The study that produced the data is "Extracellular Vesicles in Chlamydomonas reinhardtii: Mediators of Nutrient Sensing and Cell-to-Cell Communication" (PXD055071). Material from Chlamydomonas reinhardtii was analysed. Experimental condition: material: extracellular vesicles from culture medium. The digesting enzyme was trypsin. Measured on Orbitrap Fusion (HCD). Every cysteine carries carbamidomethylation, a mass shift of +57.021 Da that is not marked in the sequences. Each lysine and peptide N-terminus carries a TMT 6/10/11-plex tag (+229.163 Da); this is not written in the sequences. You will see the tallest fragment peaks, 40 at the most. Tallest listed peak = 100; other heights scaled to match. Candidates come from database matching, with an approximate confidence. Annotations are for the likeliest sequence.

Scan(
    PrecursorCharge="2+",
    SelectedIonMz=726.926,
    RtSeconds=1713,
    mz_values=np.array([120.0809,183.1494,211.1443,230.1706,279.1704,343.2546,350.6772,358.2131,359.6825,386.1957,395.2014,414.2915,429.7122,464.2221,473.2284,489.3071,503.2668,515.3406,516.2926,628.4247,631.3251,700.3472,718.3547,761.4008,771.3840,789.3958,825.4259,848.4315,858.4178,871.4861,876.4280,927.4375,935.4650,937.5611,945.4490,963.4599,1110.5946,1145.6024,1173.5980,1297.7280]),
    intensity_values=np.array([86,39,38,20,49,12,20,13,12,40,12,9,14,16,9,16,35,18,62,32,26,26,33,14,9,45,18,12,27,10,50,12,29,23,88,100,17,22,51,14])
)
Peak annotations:
- 516.2926: y4
- 631.3251: y5 +D
- 825.4259: y7 +PP
- 1110.5946: y10 +ATL
- 343.2546: b1 +I
- 414.2915: b2 +A
- 515.3406: b3 +T
- 628.4247: b4 +L
- 937.5611: b7 +PPD
- 120.0809: imm. F
- 230.1706: tag ion
Peptide matches:
#1 IATLPPDFPPR - 99%
Mods: only the fixed ones | Elemental formula: C66[13C]4H110N15[15N]O17 | Cleavages seen: 6 of 10 | Protein match: Vacuolar protein sorting-associated protein 28 homolog (CHLRE_16g678100v5, A8J3R6) | Position in protein: 170-180 | Observed mass: 1451.837 Da